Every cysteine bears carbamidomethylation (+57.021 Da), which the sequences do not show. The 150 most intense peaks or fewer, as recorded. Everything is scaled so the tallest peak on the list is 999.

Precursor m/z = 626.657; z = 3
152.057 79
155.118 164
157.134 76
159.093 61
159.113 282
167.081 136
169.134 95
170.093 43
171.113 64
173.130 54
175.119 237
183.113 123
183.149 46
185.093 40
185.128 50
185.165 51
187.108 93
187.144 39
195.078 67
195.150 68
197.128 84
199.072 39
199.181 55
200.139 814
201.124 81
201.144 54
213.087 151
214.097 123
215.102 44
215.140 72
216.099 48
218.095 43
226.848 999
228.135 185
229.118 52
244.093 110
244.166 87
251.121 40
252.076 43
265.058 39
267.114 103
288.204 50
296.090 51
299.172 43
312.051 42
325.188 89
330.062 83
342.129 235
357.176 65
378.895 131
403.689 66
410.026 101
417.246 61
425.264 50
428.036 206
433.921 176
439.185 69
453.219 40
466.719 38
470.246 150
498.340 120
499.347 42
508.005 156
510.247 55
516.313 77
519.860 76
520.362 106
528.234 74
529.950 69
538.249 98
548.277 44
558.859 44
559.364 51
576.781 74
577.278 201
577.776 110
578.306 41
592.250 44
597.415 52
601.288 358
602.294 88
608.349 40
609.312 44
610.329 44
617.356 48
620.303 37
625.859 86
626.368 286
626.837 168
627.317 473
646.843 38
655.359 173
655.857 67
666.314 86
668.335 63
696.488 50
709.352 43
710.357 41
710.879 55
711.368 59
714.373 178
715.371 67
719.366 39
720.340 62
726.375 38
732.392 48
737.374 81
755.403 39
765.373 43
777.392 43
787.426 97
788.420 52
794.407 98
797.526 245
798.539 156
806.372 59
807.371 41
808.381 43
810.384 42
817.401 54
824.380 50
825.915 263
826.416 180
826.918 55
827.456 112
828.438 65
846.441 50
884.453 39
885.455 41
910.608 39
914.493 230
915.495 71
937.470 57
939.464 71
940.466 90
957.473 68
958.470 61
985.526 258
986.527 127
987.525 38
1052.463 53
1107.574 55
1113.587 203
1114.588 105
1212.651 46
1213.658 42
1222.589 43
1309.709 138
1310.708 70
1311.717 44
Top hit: NIPDEPVQASLIMGTHR
Conf.: high
Not ruled out: nothing close
Mods: none | Monoisotopic mass: 1876.9465 Da | Intensity explained: 35% | Species: Escherichia coli | Measured neutral mass: 1876.949 Da | Peptide ends: one end was not made by the enzyme
Marked peaks: y(1) 175.119; a(2) 200.139; a(2) isotope 201.144; b(2) 228.135; internal VQA 299.172; b(3) 325.188; internal PDE 342.129; internal PDEP 439.185; y(4)-NH3 453.219; y(4) 470.246; internal PDEPV 538.249; y(5) 601.288; y(5) isotope 602.294; y(12)-NH3^2 646.843; y(12)^2 655.359; y(12)^2 isotope 655.857; b(6) 666.314; y(13)-H2O^2 710.879; y(13)-NH3^2 711.368; y(6) 714.373; y(6) isotope 715.371; b(7) 765.373; y(14)^2 777.392; y(15)-NH3^2 817.401; y(15)^2 825.915; y(15)^2 isotope 826.416; y(15)^2 2nd isotope 826.918; y(7) 827.456; y(8) 914.493; y(8) isotope 915.495; y(9) 985.526; y(9) isotope 986.527; y(9) 2nd isotope 987.525; y(10) 1113.587; y(10) isotope 1114.588; y(11) 1212.651; y(11) isotope 1213.658; y(12) 1309.709; y(12) isotope 1310.708; y(12) 2nd isotope 1311.717

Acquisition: Source organism: Escherichia coli. Recorded for this sample: material: cells. Peptides were generated by digestion with trypsin. Fragmentation was carried out by HCD.